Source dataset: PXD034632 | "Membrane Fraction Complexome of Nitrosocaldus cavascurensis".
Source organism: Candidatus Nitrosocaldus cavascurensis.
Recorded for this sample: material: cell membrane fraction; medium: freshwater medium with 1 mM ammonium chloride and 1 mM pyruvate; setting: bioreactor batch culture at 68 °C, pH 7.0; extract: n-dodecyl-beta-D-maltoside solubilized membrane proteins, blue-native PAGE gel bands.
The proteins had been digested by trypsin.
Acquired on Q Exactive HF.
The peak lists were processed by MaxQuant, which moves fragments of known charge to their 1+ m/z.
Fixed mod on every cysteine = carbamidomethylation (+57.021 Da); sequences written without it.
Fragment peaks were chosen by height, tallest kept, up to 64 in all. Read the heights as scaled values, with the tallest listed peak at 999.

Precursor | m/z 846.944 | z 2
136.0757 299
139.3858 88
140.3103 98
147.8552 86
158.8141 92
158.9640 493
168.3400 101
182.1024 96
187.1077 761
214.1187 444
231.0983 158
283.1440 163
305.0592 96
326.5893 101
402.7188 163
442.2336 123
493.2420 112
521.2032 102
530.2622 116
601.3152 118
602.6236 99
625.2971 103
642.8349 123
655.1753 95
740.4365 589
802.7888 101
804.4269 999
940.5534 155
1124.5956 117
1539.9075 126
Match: VNLGSGNVLTYTTSVAP, probability 60%; else something unlisted, probability 40%
Observed mass: 1691.873 Da
Fragment assignments: 136.08 = Y immonium | 187.11 = y_2 | 214.12 = b_2 | 625.30 = b_7-NH3